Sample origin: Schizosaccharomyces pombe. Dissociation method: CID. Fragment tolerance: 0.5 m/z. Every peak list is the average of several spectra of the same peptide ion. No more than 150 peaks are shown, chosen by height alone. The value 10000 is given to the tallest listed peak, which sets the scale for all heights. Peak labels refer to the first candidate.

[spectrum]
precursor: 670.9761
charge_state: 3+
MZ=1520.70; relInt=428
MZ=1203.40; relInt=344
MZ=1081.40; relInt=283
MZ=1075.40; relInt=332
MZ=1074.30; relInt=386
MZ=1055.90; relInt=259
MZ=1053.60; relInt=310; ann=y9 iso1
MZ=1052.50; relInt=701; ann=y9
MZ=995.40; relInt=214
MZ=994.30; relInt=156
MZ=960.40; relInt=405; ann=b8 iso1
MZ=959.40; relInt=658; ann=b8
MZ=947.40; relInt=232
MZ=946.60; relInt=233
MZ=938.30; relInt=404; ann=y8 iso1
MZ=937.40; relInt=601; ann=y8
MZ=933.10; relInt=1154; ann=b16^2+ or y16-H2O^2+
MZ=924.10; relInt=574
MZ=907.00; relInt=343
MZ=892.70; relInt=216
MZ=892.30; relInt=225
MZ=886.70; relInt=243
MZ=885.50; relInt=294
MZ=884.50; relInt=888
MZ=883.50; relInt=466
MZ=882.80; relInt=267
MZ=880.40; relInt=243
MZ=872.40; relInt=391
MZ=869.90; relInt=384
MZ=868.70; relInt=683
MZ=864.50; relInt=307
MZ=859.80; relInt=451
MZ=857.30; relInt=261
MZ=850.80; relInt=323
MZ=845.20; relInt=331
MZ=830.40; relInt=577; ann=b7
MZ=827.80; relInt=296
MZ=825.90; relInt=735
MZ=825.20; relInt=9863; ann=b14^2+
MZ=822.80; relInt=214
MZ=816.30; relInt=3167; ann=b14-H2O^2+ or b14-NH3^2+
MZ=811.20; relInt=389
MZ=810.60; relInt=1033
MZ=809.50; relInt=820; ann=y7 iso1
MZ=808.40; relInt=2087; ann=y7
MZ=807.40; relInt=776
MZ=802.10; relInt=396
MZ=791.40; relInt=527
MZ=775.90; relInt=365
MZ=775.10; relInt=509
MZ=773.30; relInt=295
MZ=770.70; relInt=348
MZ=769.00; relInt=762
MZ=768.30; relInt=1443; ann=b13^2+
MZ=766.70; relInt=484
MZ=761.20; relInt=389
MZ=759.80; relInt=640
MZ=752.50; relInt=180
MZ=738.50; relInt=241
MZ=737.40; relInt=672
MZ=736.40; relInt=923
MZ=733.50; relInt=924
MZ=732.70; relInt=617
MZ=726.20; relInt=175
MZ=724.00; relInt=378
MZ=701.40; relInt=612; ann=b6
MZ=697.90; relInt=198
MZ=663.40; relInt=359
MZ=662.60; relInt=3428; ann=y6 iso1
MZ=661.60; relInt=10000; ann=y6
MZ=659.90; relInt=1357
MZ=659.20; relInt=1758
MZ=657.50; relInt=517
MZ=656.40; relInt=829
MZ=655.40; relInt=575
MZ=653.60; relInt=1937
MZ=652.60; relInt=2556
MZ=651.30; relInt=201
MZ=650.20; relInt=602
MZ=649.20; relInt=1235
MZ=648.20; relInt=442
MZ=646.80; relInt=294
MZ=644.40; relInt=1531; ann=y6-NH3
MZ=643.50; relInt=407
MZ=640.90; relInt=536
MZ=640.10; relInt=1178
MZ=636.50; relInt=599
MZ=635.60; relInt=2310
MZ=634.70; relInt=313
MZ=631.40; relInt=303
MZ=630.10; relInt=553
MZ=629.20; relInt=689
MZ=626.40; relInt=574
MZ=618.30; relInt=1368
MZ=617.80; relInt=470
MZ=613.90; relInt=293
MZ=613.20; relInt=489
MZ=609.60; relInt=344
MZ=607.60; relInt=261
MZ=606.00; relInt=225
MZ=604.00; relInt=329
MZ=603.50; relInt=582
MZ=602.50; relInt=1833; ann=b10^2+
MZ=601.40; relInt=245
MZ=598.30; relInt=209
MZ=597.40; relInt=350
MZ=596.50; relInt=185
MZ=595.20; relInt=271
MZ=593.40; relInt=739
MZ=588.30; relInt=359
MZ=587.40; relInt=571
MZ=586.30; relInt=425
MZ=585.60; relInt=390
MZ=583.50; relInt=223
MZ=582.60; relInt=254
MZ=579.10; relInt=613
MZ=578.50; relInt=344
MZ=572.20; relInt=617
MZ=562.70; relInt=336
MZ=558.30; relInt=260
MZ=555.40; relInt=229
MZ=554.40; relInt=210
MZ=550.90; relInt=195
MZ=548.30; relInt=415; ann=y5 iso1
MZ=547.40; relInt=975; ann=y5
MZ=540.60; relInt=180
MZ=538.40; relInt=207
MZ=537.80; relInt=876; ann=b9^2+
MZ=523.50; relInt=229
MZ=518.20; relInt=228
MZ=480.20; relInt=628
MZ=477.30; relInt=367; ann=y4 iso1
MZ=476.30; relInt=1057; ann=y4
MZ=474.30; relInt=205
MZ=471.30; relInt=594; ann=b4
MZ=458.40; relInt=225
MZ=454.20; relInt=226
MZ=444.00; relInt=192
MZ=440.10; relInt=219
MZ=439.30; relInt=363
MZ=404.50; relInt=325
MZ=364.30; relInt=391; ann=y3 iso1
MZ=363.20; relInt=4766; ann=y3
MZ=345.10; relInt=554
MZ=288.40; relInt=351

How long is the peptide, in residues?
The peptide has 17 residues.

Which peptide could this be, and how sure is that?
KQDVTEEEDEFNALSEK
ID confidence: near certain

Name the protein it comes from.
Probable U3 small nucleolar RNA-associated protein 18 (SPBC29A3.06, P78750), residues 156 to 172.

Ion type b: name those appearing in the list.
b4, b6, b7, b8, b9, b10, b13 and b14.